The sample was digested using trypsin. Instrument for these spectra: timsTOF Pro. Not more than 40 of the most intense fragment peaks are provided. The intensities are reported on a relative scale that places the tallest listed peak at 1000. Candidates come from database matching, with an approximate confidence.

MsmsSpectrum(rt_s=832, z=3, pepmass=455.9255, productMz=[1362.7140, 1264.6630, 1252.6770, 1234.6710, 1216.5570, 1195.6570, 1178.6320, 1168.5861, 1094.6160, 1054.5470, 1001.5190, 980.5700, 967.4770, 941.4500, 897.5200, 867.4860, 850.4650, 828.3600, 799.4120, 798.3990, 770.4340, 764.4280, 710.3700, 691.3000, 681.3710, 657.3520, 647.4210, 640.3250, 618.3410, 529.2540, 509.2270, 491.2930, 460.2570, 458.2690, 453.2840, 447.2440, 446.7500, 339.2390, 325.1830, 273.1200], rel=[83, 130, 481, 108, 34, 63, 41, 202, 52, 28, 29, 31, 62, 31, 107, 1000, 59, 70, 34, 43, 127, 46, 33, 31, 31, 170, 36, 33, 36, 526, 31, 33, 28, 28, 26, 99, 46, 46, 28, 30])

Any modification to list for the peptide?
Yes, the following: carbamidomethylation on C10.

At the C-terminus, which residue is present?
Residue: arginine (R).

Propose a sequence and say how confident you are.
IGTNLPLKPC[Carbamidomethyl]PR - 0.99

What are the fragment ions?
867.4860: y7; 529.2540: y4; 1252.6770: y11; 657.3520: y5; 770.4340: y6; 1234.6710: y11-H2O; 1195.6570: y10; 850.4650: y7-NH3; 339.2390: internal-PLK; 1178.6320: y10-NH3; 640.3250: y5-NH3; 980.5700: y8; 273.1200: internal-GTN

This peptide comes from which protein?
Mitochondrial fission regulator 1-like (Mtfr1l, Q9CWE0), residues 25 to 36.

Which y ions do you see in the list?
y4, y5, y6, y7, y8, y10 and y11.

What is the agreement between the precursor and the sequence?
Calculated m/z 455.9272 implies an error of -3.8 ppm.